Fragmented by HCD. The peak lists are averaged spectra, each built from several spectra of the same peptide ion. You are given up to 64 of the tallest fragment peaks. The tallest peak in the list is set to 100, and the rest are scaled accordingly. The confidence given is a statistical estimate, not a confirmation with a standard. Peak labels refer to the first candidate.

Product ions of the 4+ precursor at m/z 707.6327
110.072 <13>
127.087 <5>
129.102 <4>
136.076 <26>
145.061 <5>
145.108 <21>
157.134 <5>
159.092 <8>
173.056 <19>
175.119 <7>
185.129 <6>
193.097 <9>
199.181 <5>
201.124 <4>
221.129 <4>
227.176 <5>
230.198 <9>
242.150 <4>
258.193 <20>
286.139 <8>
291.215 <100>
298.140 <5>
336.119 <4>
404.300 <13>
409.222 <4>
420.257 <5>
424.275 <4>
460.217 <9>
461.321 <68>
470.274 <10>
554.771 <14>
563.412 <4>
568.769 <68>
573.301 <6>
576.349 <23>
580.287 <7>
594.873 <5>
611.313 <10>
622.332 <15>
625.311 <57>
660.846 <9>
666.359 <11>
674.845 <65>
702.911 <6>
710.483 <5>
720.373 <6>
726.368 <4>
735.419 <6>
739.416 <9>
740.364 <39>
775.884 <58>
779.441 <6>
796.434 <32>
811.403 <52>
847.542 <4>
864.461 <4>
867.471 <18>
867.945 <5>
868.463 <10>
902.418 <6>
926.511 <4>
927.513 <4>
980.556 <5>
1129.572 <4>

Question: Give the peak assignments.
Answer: {"y1": 291.215, "y2": 404.300, "y3": 461.321, "y4": 576.349, "y5": 739.416, "y6": 796.434, "y7": 867.471, "y8": 980.556, "b1": 258.193, "b3": 470.274, "b7": 902.418, "b9++": 568.769, "b10++": 625.311, "b11++": 674.845, "b12++": 740.364, "b13++": 775.884, "b14++": 811.403, "b15++": 867.945, "a1": 230.198, "internal-DG-CO": 145.061, "internal-AI-CO": 157.134, "internal-DG": 173.056, "internal-AI": 185.129, "internal-II-CO": 199.181, "internal-II": 227.176, "internal-LAG": 242.150, "internal-DGI": 286.139, "internal-GYD": 336.119, "immonium H": 110.072, "immonium Y": 136.076, "cleaved tag": 145.108, "y7 isotope": 868.463}

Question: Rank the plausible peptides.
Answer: {"(itraq4)-LPDC(cam)ANSPHLVMAAIILAGYDGIK(itraq4)": 0.99}